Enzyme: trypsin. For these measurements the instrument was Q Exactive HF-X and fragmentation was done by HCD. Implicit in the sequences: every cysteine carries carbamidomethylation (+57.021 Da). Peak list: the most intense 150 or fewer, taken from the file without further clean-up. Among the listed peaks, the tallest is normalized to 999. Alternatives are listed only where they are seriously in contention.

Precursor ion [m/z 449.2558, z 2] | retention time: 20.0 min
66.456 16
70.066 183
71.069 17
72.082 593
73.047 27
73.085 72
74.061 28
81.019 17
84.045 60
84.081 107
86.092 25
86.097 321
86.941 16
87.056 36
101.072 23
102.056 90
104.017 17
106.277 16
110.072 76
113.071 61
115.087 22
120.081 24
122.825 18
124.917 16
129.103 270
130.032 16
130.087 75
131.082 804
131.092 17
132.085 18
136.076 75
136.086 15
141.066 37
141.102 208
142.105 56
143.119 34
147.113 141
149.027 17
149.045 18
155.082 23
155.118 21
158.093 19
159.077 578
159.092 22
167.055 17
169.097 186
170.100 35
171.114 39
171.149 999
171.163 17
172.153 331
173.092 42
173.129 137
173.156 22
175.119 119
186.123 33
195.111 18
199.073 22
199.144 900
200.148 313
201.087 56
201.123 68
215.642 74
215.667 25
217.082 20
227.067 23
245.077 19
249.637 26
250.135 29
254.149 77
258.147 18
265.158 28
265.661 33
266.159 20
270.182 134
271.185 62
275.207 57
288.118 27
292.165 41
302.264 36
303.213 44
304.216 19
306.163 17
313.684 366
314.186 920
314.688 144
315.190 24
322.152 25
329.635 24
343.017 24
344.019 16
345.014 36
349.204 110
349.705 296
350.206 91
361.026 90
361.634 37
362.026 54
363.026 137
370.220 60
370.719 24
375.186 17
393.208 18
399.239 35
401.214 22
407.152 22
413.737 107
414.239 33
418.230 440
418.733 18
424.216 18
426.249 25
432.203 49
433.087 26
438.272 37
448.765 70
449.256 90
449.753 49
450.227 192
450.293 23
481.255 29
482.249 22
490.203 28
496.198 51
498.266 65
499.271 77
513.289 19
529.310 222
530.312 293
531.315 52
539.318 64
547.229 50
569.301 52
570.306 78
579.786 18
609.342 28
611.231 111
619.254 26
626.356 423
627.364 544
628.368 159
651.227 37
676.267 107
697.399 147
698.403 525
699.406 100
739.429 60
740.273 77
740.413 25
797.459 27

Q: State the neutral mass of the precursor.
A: Multiplying (m/z − 1.00728) by 2 gives a neutral mass of 896.497 Da.

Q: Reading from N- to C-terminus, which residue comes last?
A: Lysine, symbol K.

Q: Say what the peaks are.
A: 147.113 = y(1); 275.207 = y(2); 438.272 = y(3); 539.318 = y(4); 626.356 = y(5); 739.429 = y(6); 370.220 = y(6)^2; 413.737 = y(7)^2; 159.077 = b(2); 129.103 = y(1)-H2O; 130.087 = y(1)-NH3; 141.066 = b(2)-H2O; 254.149 = b(3)-H2O; 131.082 = a(2); 449.256 = p^2; 74.061 = immonium T; 84.081 = immonium K-NH3; 86.097 = immonium L/I; 136.076 = immonium Y; 131.092 = y(1)-NH3 M+1; 132.085 = a(2) M+1; 370.719 = y(6)^2 M+1; 414.239 = y(7)^2 M+1; 449.753 = p^2 M+1

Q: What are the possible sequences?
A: ASLSTYKK
Probability correct: 99%

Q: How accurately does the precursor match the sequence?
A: Using the theoretical m/z of 449.2556, one obtains an error of +0.4 ppm.

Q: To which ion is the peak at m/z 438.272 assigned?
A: The annotation at m/z 438.272 is y(3), which stands for the last 3 residues (YKK), charge 1+.

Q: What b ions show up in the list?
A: b2.